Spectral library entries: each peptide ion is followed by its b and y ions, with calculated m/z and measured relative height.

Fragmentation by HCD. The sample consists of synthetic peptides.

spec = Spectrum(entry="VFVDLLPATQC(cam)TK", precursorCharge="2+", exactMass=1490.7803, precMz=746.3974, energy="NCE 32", ms2=[(147.1128,1,"y1"),(247.1441,27,"b2"),(346.2125,2,"b3"),(403.1973,2,"y7^2"),(408.1911,7,"y3"),(461.2395,8,"b4"),(536.2497,4,"y4"),(574.3235,6,"b5"),(637.2974,9,"y5"),(687.4076,1,"b6"),(708.3345,4,"y6"),(805.3873,100,"y7"),(918.4713,18,"y8"),(1031.5554,5,"y9"),(1146.5823,10,"y10"),(1245.6508,7,"y11"),(1392.7191,1,"y12")])

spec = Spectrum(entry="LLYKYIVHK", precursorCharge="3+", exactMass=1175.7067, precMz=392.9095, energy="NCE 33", ms2=[(147.1128,91,"y1"),(227.1754,19,"b2"),(284.1717,83,"y2"),(383.2401,43,"y3"),(394.2449,20,"y6^2"),(475.7766,16,"y7^2"),(496.3242,22,"y4"),(532.3186,6,"y8^2"),(659.3875,100,"y5"),(681.3970,9,"b5"),(787.4825,41,"y6"),(950.5458,8,"y7")])

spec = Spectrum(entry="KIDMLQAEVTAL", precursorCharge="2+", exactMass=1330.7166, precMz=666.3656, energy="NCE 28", ms2=[(132.1019,41,"y1"),(203.1390,87,"y2"),(304.1867,34,"y3"),(357.2133,7,"b3"),(365.2018,7,"b6^2"),(400.7204,11,"b7^2"),(403.2551,8,"y4"),(465.2417,38,"b8^2"),(488.2537,11,"b4"),(514.7759,17,"b9^2"),(565.2997,58,"b10^2"),(600.8183,11,"b11^2"),(601.3378,37,"b5"),(729.3964,39,"b6"),(731.3934,4,"y7"),(800.4335,42,"b7"),(929.4761,100,"b8"),(1028.5444,79,"b9"),(1129.5922,46,"b10"),(1200.6293,18,"b11")])

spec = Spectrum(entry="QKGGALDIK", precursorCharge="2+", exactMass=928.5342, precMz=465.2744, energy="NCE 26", ms2=[(147.1128,52,"y1"),(260.1969,100,"y2"),(375.2238,13,"y3"),(401.2451,6,"y8^2"),(670.3519,18,"b7"),(673.3879,96,"y7"),(801.4828,6,"y8")])